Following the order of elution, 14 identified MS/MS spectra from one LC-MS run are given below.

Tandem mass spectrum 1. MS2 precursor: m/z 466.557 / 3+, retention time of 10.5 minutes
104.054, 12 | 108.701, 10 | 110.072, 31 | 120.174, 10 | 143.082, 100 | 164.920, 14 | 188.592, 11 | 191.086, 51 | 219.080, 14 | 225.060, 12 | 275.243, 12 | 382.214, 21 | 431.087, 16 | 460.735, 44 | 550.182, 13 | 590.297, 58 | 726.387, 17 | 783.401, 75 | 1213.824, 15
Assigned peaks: y3 +NSR[Label:13C(6)] = 382.214; y7 = 726.387; y8 +G = 783.401; y9++ +H = 460.735; y12++ +TSA = 590.297; b2 +SM = 219.080; a2 = 191.086; imm. M = 104.054; imm. H = 110.072
Peptide call: SMTSAHGSASVNSR[Label:13C(6)]
Posterior probability: 0.90
Protein: Centrosomal protein of 170 kDa (CEP170, Q5SW79)
Residues: 1216-1229
Species: Homo sapiens
Order not fixed by the main ion series: S1-M2, T3-A5, S8-V11, N12-R14

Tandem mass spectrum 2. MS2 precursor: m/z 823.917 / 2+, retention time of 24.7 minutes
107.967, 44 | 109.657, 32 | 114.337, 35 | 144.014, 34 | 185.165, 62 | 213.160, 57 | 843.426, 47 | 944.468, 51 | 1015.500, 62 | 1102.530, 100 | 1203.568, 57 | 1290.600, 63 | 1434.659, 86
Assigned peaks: y8 = 843.426; y9 +T = 944.468; y10 +A = 1015.500; y11 +S = 1102.530; y12 +T = 1203.568; y13 +S = 1290.600; y15 +GS = 1434.659; b2 +VL = 213.160; a2 = 185.165
Peptide call: VLGSSTSATNSTSVSSR[Label:13C(6)]
Posterior probability: 0.90
Protein: PCNA-associated factor (PCLAF, Q15004)
Residues: 25-41
Species: Homo sapiens
Order not fixed by the main ion series: V1-L2, G3-S4, N10-R17

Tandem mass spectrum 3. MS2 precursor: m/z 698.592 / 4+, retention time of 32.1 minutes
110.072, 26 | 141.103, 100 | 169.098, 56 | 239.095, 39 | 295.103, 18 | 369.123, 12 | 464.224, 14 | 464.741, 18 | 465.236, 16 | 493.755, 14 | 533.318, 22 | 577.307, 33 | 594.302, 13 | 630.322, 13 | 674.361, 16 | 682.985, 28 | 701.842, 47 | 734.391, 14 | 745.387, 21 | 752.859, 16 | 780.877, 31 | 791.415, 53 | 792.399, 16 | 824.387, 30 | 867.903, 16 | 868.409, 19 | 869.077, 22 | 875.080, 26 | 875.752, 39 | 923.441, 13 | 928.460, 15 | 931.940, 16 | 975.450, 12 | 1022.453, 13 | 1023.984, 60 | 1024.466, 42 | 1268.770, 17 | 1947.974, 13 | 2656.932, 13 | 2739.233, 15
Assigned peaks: y5 = 533.318; y8 +GGS = 734.391; y9 +G = 791.415; y10 +H = 928.460; y10++ = 464.741; y13++ +SAT = 594.302; y16++ +GSA = 701.842; y18++ +GT = 780.877; y19++ +S = 824.387; y20++ +S = 867.903; y22++ +GA = 931.940; y23++ +S = 975.450; y24++ +P = 1023.984; y24+++ = 682.985; y29+++ = 875.080; b2 +AP = 169.098; b7 = 745.387; b10++ +PSG = 493.755; b21-H2O++ = 923.441; a2 = 141.103; int(PQTH) = 464.224; int(PQTHL) = 577.307; int(PPQTHL) = 674.361; imm. H = 110.072; y20++ 13C = 868.409
Peptide call: APPQTHLPSGASSGTGSASATHGGGSPPGTR[Label:13C(6)]
Posterior probability: 0.90
Protein: Large proline-rich protein BAG6 (BAG6, P46379)
Residues: 88-118
Species: Homo sapiens
Order not fixed by the main ion series: A1-P2, P3-L7, G14-T15, G16-A18, S19-T21, G24-S26, P27-R31

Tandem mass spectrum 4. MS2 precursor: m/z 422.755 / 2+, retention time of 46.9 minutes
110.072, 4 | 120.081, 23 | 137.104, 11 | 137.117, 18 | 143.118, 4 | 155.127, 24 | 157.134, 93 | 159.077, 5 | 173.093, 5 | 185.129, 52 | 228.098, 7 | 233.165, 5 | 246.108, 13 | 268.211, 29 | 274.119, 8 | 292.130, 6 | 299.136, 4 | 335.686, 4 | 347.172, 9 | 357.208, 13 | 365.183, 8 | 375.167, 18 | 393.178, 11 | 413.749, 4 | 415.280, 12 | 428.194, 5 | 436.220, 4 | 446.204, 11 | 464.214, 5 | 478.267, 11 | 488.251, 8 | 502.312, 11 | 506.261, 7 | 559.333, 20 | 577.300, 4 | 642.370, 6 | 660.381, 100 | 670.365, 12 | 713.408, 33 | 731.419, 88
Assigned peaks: y1 +K[Label:13C(6)15N(2)] = 155.127; y2 +L = 268.211; y3 +F = 415.280; y4 +S = 502.312; y5 +G = 559.333; y6 +T = 660.381; y7 +A = 731.419; b2 +IA = 185.129; b6 = 577.300; y1-H2O = 137.117; y6-H2O = 642.370; y7-H2O = 713.408; y7-H2O++ = 357.208; a2 = 157.134; p-H2O++ = 413.749; int(TG) = 159.077; int(AT) = 173.093; int(TGS-H2O) = 228.098; int(TGS) = 246.108; int(GSF-H2O) = 274.119; int(GSF) = 292.130; int(TGSF) = 393.178; imm. F = 120.081
Peptide call: IATGSFLK[Label:13C(6)15N(2)]
Posterior probability: 0.99
Protein: Bifunctional phosphoribosylaminoimidazole carboxylase/phosphoribosylaminoimidazole succinocarboxamide synthetase (PAICS, P22234)
Residues: 103-110
Species: Homo sapiens
Order not fixed by the main ion series: none

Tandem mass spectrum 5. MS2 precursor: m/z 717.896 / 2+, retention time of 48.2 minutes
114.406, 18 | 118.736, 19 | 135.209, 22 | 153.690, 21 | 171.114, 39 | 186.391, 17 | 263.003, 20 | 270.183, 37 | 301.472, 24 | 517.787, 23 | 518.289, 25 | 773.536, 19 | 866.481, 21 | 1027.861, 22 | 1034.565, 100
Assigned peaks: y8 = 866.481; y10 +PA = 1034.565; y10++ = 517.787; b2 +VA = 171.114; b3 +V = 270.183; y10++ 13C = 518.289
Peptide call: VAVMPAGSQQVSVR[Label:13C(6)]
Posterior probability: 0.90
Protein: Starch-binding domain-containing protein 1 (STBD1, O95210)
Residues: 254-267
Species: Homo sapiens
Order not fixed by the main ion series: V1-A2, P5-A6, G7-R14

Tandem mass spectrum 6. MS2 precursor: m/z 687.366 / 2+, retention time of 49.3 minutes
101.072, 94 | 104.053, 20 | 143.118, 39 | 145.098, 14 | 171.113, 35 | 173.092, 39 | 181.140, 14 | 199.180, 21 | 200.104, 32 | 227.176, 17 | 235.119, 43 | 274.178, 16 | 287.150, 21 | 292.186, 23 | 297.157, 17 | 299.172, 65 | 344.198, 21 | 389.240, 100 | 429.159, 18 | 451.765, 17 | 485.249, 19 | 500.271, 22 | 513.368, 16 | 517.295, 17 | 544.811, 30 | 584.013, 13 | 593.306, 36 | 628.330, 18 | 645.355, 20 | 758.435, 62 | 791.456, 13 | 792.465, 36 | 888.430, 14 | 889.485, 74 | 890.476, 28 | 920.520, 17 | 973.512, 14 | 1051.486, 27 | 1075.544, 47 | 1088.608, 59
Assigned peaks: y2 +HK[Label:13C(6)15N(2)] = 292.186; y3 +P = 389.240; y4 +Q = 517.295; y5 +Q = 645.355; y6 +I = 758.435; y7 +M = 889.485; y8 +W = 1075.544; b2 +VA = 171.113; b3 +Q = 299.172; b4 +W = 485.249; y2-H2O = 274.178; y4-NH3 = 500.271; y5-NH3 = 628.330; a2 = 143.118; int(AQ) = 200.104; int(PH) = 235.119; imm. Q = 101.072; imm. M = 104.053
Peptide call: VAQWMIQQPHK[Label:13C(6)15N(2)]
Posterior probability: 0.99
Protein: Adenosine kinase (ADK, P55263)
Residues: 89-99
Species: Homo sapiens
Order not fixed by the main ion series: V1-A2, H10-K11

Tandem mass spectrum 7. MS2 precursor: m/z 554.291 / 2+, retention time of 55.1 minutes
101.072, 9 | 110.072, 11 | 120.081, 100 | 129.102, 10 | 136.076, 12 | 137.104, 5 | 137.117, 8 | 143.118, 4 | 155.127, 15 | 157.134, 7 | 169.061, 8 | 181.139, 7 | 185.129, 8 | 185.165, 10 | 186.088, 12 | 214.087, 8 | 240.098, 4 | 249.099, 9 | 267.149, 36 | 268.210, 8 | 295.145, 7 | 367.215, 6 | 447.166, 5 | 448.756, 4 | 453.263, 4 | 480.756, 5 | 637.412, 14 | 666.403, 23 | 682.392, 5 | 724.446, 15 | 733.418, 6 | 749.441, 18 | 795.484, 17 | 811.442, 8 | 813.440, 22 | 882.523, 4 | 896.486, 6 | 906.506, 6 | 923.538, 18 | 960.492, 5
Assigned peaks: y1 +K[Label:13C(6)15N(2)] = 155.127; y2 +L = 268.210; y6 = 666.403; y7 +M[Oxidation] = 813.440; y8 +F = 960.492; y8++ = 480.756; b2 +FF = 295.145; y1-H2O = 137.117; y7-CH4SO = 749.441; y8-CH4SO++ = 448.756; a2 = 267.149; int(M[Oxidation]GNQ) = 447.166; imm. Q = 101.072; imm. F = 120.081
Peptide call: FFM[Oxidation]GNQVLK[Label:13C(6)15N(2)]
Posterior probability: 0.99
Protein: X-ray repair cross-complementing protein 5 (XRCC5, P13010)
Residues: 355-363
Species: Homo sapiens
Order not fixed by the main ion series: G4-V7

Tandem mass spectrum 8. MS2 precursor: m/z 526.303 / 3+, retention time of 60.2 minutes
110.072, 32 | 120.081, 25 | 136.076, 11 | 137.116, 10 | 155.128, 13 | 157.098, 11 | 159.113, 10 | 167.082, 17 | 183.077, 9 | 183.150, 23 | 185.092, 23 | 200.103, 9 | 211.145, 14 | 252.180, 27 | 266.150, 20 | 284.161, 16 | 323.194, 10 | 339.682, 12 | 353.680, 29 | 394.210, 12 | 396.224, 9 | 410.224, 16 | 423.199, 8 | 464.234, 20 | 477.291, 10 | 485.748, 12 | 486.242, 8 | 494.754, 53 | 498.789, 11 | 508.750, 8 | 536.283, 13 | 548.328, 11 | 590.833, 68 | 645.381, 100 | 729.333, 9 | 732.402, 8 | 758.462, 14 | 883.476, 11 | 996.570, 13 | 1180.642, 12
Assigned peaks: y1 +K[Label:13C(6)15N(2)] = 155.128; y2 +P = 252.180; y5 +GPA = 477.291; y6 +A = 548.328; y7 +P = 645.381; y7++ = 323.194; y8 +L = 758.462; y10 +TH = 996.570; y10++ = 498.789; y12++ +PS = 590.833; y15++ +PSV = 732.402; b2 +LP = 211.145; b8++ = 410.224; y1-H2O = 137.116; a2 = 183.150; int(PS-CO) = 157.098; int(PS-H2O) = 167.082; int(PS) = 185.092; int(PAP) = 266.150; int(PSV) = 284.161; int(PAGPA) = 394.210; int(PSTH) = 423.199; int(PSTHL) = 536.283; imm. H = 110.072
Peptide call: LPSVPSTHLPAGPAPK[Label:13C(6)15N(2)]
Posterior probability: 0.99
Protein: Charged multivesicular body protein 4a (CHMP4A, Q9BY43)
Residues: 191-206
Species: Homo sapiens
Order not fixed by the main ion series: S3-V4, P5-S6, T7-H8, G12-A14

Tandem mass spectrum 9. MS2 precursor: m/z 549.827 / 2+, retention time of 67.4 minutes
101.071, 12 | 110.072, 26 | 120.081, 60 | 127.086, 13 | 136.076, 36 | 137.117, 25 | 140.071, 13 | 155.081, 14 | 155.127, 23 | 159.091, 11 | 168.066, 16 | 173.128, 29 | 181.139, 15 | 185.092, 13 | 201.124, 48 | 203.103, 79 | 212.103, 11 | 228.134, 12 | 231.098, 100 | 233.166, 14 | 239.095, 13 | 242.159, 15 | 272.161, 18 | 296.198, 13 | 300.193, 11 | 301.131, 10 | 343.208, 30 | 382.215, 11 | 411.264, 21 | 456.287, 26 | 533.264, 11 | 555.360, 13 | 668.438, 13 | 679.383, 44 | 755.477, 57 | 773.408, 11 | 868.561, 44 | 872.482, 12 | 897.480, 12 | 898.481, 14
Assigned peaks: y1 +K[Label:13C(6)15N(2)] = 155.127; y2 +S = 242.159; y3 +T = 343.208; y4 +L = 456.287; y5 +V = 555.360; y6 +L = 668.438; y7 +S = 755.477; y8 +I = 868.561; b2 +TE = 231.098; y1-H2O = 137.117; a2 = 203.103; int(IS-CO) = 173.128; int(IS) = 201.124; int(SLV) = 300.193
Peptide call: TEISLVLTSK[Label:13C(6)15N(2)]
Posterior probability: 0.99
Protein: Ras GTPase-activating-like protein IQGAP2 (IQGAP2, Q13576)
Residues: 1276-1285
Species: Homo sapiens
Order not fixed by the main ion series: T1-E2

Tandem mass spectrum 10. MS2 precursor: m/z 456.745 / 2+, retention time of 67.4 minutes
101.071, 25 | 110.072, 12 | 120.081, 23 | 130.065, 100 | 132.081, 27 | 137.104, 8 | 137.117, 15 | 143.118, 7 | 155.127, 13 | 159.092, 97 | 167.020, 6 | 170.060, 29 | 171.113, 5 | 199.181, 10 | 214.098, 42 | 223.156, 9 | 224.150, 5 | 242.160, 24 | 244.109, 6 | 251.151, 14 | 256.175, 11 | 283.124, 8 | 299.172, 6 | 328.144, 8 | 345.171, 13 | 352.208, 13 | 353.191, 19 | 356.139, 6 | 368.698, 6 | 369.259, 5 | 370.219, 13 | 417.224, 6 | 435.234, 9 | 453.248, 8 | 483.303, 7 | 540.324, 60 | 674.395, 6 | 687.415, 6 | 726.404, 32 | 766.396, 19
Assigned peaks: y1 +K[Label:13C(6)15N(2)] = 155.127; y2 +S = 242.160; y3 +Q = 370.219; y4 +L = 483.303; y5 +G = 540.324; y6 +W = 726.404; y1-H2O = 137.117; y2-H2O = 224.150; y3-H2O = 352.208; y3-NH3 = 353.191; a2 = 345.171; int(GL-CO) = 143.118; int(GL) = 171.113; int(WG) = 244.109; int(GLQ) = 299.172; imm. Q = 101.071; imm. W = 159.092
Peptide call: WWGLQSK[Label:13C(6)15N(2)]
Posterior probability: 0.99
Protein: Phosphatidylinositol transfer protein beta isoform (PITPNB, P48739)
Residues: 202-208
Species: Homo sapiens
Order not fixed by the main ion series: none

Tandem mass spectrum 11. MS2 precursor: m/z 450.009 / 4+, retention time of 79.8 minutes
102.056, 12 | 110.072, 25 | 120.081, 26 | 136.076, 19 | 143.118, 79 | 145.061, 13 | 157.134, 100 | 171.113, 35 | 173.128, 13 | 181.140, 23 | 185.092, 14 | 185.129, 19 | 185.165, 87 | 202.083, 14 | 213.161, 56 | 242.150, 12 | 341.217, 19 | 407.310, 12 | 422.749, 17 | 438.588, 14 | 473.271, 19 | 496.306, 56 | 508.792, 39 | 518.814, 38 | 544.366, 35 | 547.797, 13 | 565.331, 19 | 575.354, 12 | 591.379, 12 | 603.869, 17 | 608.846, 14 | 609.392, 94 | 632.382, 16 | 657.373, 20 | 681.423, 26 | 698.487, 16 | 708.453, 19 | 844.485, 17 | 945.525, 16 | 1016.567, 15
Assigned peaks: y1 +R[Label:13C(6)] = 181.140; y3 +II = 407.310; y4 +H = 544.366; y5 +H = 681.423; y5++ = 341.217; y6 +Y = 844.485; y6++ = 422.749; y7 +T = 945.525; y7++ = 473.271; y8 +A = 1016.567; y8++ = 508.792; y9++ +L = 565.331; y10++ +S = 608.846; y11++ +P = 657.373; y11+++ = 438.588; b2 +AI = 185.129; b3 +G = 242.150; a2 = 157.134; int(IG-CO) = 143.118; int(IG) = 171.113; int(PS) = 185.092; imm. E = 102.056; imm. H = 110.072; imm. Y = 136.076
Peptide call: AIGIEPSLATYHHIIR[Label:13C(6)]
Posterior probability: 0.99
Protein: Small ribosomal subunit protein mS39 (PTCD3, Q96EY7)
Residues: 362-377
Species: Homo sapiens
Order not fixed by the main ion series: A1-I2, I4-E5

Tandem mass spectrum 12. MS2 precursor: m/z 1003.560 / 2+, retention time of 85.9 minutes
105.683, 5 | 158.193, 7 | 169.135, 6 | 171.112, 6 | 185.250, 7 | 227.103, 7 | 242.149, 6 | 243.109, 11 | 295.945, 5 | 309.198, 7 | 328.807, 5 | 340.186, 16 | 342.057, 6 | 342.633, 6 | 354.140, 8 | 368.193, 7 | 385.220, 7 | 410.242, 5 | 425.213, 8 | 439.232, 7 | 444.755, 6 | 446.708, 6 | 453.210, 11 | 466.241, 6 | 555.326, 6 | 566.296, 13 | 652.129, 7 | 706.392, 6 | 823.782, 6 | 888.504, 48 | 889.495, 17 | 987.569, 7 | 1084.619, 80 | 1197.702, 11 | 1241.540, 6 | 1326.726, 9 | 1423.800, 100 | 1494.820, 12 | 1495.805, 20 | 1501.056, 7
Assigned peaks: y3 +GAR[Label:13C(6)] = 309.198; y10 = 888.504; y11 +V = 987.569; y12 +P = 1084.619; y13 +L = 1197.702; y14 +E = 1326.726; y15 +P = 1423.800; y16 +A = 1494.820; b2 +GI = 171.112; b7-NH3 = 566.296; int(PE) = 227.103; int(NGA) = 243.109; int(PEL) = 340.186
Peptide call: GIVNGAAPELPVPTGGPAVGAR[Label:13C(6)]
Posterior probability: 0.90
Protein: V-type proton ATPase subunit B, brain isoform (ATP6V1B2, P21281)
Residues: 8-29
Species: Homo sapiens
Order not fixed by the main ion series: G1-I2, V3-A6, P13-V19, G20-R22

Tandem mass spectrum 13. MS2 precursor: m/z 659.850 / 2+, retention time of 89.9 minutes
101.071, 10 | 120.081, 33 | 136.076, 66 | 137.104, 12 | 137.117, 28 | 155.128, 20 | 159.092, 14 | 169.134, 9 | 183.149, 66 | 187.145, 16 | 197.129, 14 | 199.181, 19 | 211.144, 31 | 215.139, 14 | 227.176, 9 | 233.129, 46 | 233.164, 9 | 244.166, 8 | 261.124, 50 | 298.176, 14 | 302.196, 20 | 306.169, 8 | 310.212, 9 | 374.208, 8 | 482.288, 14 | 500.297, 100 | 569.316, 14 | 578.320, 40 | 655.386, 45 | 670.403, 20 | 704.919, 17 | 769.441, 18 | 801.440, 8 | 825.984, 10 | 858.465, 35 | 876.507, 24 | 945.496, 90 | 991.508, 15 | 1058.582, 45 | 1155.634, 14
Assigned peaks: y1 +K[Label:13C(6)15N(2)] = 155.128; y2 +F = 302.196; y4 +PT = 500.297; y6 +GL = 670.403; y7 +M = 801.440; y8 +G = 858.465; y9 +S = 945.496; y10 +L = 1058.582; y11 +P = 1155.634; y11++ = 578.320; b2 +YP = 261.124; b3 +L = 374.208; y1-H2O = 137.117; y4-H2O = 482.288; y11-H2O++ = 569.316; a2 = 233.129; int(PL-CO) = 183.149; int(PL) = 211.144; int(PLS) = 298.176; imm. F = 120.081; imm. Y = 136.076
Peptide call: YPLSGMGLPTFK[Label:13C(6)15N(2)]
Posterior probability: 0.99
Protein: Alkyldihydroxyacetonephosphate synthase, peroxisomal (AGPS, O00116)
Residues: 118-129
Species: Homo sapiens
Order not fixed by the main ion series: G7-L8, P9-T10

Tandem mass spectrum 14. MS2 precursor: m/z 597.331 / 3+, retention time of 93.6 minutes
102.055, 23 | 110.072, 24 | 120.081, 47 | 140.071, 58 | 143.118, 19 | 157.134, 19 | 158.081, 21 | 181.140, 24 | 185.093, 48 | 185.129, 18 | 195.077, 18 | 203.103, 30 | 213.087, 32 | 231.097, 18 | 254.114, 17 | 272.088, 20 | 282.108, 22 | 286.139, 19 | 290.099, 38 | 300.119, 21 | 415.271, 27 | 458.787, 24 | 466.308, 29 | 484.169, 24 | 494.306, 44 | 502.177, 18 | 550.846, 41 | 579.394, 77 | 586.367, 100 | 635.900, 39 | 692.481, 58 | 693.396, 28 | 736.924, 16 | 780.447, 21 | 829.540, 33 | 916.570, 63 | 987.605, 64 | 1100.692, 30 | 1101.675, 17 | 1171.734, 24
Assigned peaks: y1 +R[Label:13C(6)] = 181.140; y4 +TAL = 466.308; y5 +L = 579.394; y6 +I = 692.481; y7 +H = 829.540; y7++ = 415.271; y8 +S = 916.570; y8++ = 458.787; y9 +A = 987.605; y9++ = 494.306; y10 +L = 1100.692; y10++ = 550.846; y11 +A = 1171.734; y11++ = 586.367; y12++ +V = 635.900; y14++ +SD = 736.924; y15++ +S = 780.447; b2 +ET = 231.097; b2-H2O = 213.087; b3-H2O = 300.119; b5-H2O = 502.177; a1 = 102.055; a2 = 203.103; int(AL-CO) = 157.134; int(AL) = 185.129; int(SSD-H2O) = 272.088; int(DVA) = 286.139; int(SSD) = 290.099; imm. H = 110.072
Peptide call: ETSSDVALASHILTALR[Label:13C(6)]
Posterior probability: 0.99
Protein: DNA fragmentation factor subunit alpha (DFFA, O00273)
Residues: 230-246
Species: Homo sapiens
Order not fixed by the main ion series: E1-T2, S4-D5, T14-L16

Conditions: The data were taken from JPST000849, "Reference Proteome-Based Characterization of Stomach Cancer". The sample under study is from Homo sapiens. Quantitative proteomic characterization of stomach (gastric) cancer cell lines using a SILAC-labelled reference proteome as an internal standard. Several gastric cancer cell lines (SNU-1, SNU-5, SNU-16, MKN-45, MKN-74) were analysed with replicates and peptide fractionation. Sample conditions: strain: SNU-1; material: cells; health: stomach cancer; fraction: fraction 7. Protein cleavage by trypsin. Instrument and fragmentation method: Q Exactive, HCD.